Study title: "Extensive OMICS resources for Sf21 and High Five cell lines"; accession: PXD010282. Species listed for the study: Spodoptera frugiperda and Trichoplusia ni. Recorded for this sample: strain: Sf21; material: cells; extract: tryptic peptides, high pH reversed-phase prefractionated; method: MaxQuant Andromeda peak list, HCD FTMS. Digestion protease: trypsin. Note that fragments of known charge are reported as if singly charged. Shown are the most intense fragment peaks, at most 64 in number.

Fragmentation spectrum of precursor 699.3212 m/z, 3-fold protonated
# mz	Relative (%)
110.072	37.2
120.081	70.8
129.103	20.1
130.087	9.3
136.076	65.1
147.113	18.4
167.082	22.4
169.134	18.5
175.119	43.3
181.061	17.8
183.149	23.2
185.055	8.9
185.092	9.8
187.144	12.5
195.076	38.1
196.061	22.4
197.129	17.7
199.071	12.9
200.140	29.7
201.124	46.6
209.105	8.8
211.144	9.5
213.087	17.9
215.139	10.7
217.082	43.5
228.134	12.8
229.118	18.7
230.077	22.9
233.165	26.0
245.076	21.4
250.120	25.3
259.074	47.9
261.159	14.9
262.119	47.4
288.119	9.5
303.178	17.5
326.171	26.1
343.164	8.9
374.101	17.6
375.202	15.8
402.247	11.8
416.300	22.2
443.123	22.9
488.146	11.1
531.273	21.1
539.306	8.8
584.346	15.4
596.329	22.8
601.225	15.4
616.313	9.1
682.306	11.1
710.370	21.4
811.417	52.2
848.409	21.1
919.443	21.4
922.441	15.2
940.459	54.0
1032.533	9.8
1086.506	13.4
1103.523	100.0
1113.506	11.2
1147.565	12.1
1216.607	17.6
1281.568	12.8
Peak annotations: H immonium 110.072, F immonium 120.081, Y immonium 136.076, y1 175.119, int(NI-CO) 200.140, b2-CH4SO 213.087, int(NI) 228.134, int(DN) 230.077, int(IF-CO) 233.165, b2-H2O 259.074, int(IF) 261.159, int(FN) 262.119, y2 303.178, int(DNI) 343.164, b3-H2O 374.101, int(NIF) 375.202, y3 402.247, b4-H2O 488.146, y4 539.306, y5 596.329, b5-H2O 601.225, y6 710.370, y7 811.417, y8 940.459, y9-NH3 1086.506, y9 1103.523, y10 1216.607
Putative IDs:
* EM[Oxidation]DNIFNIYETNGHVQR (prob. 99%)
Modified residues: oxidation on M2 | Elemental formula: C89H134N26O31S | Monoisotopic mass: 2094.9429 Da | Mass error: -0.5 ppm | Backbone bonds with an ion: 10 of 16 | Neutral mass: 2094.942 Da